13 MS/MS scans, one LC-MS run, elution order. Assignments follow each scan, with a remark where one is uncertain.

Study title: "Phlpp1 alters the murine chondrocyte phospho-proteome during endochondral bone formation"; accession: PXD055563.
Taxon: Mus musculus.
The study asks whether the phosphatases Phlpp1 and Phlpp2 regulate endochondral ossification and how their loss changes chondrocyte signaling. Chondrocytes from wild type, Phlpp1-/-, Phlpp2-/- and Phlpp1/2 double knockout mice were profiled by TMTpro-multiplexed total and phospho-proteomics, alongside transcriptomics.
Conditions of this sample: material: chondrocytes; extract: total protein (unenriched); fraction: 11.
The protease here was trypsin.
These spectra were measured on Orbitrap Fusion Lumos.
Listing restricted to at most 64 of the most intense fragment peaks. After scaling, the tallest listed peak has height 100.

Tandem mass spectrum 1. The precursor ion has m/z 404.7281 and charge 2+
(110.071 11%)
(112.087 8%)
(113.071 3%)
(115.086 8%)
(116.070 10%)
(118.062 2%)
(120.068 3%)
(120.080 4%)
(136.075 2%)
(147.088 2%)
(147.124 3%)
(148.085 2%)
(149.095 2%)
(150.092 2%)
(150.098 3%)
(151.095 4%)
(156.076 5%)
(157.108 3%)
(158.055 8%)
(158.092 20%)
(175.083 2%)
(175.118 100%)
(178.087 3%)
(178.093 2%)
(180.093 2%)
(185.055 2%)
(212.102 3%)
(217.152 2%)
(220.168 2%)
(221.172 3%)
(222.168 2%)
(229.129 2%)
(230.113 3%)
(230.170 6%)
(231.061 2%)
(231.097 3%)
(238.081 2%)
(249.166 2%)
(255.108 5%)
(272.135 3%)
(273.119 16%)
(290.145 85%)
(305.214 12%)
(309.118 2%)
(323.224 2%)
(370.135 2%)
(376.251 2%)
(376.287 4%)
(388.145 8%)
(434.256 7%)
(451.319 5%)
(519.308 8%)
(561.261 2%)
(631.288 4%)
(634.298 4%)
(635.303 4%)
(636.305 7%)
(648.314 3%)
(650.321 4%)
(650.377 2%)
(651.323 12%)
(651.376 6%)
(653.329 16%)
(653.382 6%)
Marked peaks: no ion series assigned
ID: none found
Neutral mass: 807.442 Da

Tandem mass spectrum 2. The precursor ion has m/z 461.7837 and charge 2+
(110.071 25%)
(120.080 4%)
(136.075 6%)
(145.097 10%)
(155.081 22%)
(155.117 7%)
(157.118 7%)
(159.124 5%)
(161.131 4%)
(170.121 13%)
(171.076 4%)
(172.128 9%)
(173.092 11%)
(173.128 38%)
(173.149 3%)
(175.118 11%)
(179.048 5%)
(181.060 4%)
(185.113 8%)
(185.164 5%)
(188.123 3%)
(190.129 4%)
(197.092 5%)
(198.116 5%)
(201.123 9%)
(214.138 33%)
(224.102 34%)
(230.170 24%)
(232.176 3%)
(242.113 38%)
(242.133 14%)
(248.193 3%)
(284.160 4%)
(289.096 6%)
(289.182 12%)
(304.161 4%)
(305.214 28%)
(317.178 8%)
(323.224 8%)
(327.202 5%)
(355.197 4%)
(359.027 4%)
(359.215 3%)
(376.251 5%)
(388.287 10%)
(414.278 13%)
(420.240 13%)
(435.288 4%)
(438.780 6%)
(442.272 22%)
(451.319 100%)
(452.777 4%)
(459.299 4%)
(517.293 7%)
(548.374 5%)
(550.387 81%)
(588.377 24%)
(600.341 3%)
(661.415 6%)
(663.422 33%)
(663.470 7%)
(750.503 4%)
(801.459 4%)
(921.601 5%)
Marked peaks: no ion series assigned
ID: not identified
Neutral mass: 921.553 Da

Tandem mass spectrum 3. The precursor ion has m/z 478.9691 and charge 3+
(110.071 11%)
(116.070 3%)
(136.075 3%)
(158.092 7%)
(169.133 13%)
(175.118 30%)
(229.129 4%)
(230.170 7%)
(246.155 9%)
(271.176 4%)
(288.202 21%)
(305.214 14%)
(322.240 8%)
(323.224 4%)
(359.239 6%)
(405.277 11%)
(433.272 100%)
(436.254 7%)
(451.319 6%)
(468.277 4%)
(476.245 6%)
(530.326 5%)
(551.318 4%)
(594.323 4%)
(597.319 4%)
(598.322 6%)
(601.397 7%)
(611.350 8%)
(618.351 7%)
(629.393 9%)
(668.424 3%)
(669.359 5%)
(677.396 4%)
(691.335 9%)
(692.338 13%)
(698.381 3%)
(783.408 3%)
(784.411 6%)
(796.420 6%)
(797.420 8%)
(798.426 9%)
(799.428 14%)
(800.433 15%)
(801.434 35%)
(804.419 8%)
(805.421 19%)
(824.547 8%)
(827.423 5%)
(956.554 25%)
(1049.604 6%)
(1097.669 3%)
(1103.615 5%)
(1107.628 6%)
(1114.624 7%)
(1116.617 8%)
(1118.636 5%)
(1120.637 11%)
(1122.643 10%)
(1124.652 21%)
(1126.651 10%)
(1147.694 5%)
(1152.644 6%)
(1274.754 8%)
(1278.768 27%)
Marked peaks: 175.118 y1; 288.202 y2; 611.350 y5; 698.381 y6; 824.547 b2; 1147.694 b5; 158.092 y1-NH3; 271.176 y2-NH3; 594.323 y5-NH3; 305.214 cleaved tag
ID: (tmtpro)-K(tmtpro)SPPELR, low
Neutral mass: 1433.885 Da

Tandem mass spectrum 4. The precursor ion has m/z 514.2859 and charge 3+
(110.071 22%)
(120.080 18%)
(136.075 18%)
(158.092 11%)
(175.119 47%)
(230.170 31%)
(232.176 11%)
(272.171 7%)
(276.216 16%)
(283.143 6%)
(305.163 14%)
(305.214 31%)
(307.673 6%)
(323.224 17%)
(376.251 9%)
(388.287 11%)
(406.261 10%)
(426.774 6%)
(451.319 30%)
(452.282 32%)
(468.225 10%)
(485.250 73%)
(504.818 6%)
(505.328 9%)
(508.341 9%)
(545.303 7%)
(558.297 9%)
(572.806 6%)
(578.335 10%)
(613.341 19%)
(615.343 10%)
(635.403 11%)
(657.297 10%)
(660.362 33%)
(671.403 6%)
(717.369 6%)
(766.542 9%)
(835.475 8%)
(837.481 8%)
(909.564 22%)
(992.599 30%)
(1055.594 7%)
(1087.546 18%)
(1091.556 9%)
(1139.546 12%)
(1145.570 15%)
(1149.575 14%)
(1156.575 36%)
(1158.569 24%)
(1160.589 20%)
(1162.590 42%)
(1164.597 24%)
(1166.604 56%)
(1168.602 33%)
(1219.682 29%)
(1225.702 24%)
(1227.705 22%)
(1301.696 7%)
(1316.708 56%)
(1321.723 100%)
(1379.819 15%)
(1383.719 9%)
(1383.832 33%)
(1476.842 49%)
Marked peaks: 175.119 y1; 485.250 y3; 657.297 y5; 545.303 y6²⁺; 158.092 y1-NH3; 305.163 y2-NH3; 468.225 y3-NH3; 992.599 b4-CH4SO; 120.080 imm. F; 136.075 imm. Y; 305.214 cleaved tag
ID: (tmtpro)-M(ox)K(tmtpro)GDYFR, fairly high
Theoretical neutral mass: 1539.8365 Da
Error: -0.4 ppm
Intensity explained: 20%
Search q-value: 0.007
Neutral mass: 1539.836 Da

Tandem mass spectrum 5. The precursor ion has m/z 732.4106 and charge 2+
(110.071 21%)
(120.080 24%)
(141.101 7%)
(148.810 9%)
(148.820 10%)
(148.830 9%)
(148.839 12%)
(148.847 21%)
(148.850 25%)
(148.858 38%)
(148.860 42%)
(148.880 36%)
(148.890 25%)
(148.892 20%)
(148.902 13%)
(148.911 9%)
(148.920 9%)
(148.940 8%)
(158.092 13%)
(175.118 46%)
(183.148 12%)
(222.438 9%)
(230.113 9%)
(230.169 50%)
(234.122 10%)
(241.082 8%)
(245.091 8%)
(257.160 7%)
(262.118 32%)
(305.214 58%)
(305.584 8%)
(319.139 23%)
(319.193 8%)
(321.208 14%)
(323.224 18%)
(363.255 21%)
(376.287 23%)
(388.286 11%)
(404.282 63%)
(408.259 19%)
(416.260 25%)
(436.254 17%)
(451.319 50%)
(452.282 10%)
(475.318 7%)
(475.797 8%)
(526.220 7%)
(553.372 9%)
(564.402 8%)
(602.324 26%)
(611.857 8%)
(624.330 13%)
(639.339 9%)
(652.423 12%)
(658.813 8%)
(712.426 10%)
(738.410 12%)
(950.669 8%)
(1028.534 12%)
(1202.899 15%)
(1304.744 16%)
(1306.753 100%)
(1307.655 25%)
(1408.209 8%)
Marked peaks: no ion series assigned
ID: no peptide assigned
Neutral mass: 1462.807 Da

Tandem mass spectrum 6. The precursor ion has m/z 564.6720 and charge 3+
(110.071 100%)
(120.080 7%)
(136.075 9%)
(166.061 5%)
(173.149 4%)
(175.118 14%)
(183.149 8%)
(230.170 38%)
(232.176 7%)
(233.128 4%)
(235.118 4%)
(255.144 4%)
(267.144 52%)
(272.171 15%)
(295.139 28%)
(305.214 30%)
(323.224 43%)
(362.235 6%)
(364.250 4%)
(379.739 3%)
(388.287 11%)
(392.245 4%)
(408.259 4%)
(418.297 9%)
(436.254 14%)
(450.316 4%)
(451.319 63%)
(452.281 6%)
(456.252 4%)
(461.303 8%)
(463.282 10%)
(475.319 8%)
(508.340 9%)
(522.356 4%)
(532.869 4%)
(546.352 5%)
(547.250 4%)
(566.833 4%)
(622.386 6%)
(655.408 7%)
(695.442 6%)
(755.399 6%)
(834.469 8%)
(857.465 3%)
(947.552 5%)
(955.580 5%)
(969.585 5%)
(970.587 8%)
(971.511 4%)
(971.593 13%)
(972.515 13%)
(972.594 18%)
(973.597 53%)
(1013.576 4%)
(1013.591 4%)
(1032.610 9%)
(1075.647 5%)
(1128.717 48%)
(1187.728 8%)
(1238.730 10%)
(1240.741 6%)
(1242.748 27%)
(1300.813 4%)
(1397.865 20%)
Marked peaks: no ion series assigned
ID: unassigned
Neutral mass: 1690.994 Da

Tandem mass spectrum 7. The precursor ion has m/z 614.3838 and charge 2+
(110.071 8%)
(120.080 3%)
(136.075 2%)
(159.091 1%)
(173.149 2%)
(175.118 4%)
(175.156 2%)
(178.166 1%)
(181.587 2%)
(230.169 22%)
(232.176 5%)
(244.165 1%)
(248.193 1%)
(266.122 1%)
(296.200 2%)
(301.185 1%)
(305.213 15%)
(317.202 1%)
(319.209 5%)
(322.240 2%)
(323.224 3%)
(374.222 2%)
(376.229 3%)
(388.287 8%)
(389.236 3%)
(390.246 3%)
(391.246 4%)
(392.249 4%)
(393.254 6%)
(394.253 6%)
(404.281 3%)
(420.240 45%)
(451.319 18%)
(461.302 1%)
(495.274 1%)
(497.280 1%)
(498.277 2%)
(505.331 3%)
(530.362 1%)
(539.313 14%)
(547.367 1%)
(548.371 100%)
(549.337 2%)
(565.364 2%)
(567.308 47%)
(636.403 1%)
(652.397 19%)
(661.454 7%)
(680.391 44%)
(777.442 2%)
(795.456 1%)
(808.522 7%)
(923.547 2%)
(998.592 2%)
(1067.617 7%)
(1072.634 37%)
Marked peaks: no ion series assigned
ID: unknown
Neutral mass: 1226.753 Da

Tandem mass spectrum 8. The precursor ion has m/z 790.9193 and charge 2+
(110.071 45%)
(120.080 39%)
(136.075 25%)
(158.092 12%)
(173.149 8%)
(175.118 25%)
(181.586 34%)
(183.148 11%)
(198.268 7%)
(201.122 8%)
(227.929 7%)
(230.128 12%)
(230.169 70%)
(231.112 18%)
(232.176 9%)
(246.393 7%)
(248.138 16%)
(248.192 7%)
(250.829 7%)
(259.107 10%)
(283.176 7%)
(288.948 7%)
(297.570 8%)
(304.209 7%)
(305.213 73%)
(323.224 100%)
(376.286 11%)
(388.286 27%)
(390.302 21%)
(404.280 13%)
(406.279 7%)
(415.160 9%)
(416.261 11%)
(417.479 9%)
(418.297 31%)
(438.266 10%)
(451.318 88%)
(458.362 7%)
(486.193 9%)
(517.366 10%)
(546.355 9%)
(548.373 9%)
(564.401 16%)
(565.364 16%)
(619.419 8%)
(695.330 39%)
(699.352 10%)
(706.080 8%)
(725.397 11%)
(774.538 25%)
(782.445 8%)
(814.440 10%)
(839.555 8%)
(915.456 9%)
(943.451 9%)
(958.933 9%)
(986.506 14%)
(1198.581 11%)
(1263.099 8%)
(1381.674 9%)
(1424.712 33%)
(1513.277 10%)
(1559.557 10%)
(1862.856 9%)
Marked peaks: no ion series assigned
ID: no peptide assigned
Neutral mass: 1579.824 Da

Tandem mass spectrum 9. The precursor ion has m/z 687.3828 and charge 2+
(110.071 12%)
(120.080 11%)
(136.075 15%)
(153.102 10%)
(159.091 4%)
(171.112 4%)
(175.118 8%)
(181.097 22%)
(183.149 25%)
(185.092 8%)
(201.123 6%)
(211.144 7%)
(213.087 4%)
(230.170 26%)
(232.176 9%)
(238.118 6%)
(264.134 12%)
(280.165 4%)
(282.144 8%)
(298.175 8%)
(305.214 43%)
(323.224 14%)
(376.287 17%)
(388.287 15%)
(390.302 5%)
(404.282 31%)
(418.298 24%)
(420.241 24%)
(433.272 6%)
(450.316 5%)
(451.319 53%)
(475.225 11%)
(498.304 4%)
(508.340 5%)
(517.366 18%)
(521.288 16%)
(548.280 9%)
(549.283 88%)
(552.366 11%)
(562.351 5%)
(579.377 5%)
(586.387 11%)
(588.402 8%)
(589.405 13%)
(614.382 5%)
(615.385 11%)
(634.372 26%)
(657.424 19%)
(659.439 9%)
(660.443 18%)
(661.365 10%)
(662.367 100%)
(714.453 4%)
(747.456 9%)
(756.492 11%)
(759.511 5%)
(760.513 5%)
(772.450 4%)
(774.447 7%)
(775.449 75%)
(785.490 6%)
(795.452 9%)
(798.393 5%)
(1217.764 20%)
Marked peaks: no ion series assigned
ID: unassigned
Neutral mass: 1372.751 Da

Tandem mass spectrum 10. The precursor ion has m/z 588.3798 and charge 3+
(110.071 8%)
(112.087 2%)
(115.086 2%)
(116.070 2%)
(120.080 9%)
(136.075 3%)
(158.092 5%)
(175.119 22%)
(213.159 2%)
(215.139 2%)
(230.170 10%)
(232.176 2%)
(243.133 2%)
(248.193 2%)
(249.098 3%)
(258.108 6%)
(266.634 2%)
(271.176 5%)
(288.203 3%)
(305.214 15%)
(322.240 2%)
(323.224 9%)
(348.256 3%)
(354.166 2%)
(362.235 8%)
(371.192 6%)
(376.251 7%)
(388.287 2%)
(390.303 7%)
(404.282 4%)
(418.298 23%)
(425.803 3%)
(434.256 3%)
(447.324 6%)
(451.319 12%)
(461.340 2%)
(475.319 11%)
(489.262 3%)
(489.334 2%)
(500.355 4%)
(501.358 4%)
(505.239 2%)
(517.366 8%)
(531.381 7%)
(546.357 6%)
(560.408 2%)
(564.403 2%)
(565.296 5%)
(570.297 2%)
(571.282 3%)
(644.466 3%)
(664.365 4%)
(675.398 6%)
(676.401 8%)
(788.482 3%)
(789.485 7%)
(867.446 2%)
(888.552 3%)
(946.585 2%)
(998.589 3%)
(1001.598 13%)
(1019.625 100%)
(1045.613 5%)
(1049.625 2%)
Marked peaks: no ion series assigned
ID: none found
Neutral mass: 1762.118 Da

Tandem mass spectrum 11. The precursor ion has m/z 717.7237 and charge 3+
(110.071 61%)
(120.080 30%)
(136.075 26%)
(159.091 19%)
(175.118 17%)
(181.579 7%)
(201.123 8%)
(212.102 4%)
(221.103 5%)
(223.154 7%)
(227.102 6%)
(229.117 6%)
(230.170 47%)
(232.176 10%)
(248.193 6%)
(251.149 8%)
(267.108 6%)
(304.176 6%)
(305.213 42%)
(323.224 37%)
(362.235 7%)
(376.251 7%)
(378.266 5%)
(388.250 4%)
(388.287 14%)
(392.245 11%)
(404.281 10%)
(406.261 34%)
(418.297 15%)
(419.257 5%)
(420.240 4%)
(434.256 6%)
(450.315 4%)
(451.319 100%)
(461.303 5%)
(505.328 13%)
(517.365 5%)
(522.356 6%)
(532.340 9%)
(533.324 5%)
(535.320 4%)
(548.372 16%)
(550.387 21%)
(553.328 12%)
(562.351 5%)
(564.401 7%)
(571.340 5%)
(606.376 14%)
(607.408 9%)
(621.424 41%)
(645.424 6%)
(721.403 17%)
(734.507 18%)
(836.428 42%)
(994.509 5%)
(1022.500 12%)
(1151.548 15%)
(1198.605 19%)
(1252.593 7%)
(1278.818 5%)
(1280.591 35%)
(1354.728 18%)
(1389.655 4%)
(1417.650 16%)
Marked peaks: no ion series assigned
ID: no confident match
Neutral mass: 2150.149 Da

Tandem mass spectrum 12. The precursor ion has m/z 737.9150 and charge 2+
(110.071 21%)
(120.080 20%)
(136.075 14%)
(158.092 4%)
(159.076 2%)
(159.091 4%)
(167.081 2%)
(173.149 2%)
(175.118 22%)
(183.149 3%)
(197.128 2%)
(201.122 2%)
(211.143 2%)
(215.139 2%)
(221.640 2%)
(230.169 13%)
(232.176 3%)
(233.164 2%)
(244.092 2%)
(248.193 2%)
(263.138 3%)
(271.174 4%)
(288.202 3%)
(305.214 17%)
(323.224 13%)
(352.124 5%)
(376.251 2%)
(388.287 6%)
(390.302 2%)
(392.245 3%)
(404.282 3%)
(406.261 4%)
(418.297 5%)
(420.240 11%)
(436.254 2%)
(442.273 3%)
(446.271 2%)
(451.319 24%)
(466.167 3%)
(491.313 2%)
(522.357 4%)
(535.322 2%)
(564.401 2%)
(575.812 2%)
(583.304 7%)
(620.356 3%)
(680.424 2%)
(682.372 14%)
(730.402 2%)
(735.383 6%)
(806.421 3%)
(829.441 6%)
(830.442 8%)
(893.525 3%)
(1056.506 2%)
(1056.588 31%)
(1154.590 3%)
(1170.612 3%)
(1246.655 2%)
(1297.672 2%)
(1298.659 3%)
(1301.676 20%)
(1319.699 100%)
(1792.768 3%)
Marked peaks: 175.118 y1; 288.202 y2; 446.271 y4; 420.240 b1; 583.304 b2; 682.372 b3; 829.441 b4; 158.092 y1-NH3; 271.174 y2-NH3; 392.245 a1; 120.080 imm. F; 136.075 imm. Y; 305.214 cleaved tag
ID: (tmtpro)-DYVFLSSALR, fairly high
Theoretical neutral mass: 1473.8152 Da
Error: +0.2 ppm
Intensity explained: 27%
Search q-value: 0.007
Source protein: D-glucuronyl C5-epimerase (Glce, Q9EPS3)
Neutral mass: 1473.815 Da

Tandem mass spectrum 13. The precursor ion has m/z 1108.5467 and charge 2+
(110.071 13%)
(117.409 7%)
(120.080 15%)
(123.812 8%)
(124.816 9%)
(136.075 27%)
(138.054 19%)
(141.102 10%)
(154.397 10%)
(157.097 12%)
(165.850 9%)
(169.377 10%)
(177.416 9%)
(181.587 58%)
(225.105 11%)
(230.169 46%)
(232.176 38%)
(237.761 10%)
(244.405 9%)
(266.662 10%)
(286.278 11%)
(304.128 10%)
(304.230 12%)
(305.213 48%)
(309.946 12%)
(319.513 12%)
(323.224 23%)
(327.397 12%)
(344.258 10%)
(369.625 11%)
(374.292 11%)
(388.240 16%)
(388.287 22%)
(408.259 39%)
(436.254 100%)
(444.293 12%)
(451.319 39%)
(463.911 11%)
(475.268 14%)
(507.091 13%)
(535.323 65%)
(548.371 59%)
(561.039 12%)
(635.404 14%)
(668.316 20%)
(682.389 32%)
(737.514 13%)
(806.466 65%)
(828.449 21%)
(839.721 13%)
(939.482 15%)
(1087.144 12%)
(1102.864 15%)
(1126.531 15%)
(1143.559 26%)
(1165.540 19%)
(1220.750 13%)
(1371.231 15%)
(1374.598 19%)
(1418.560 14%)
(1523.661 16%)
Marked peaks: no ion series assigned
ID: no peptide assigned
Neutral mass: 2215.079 Da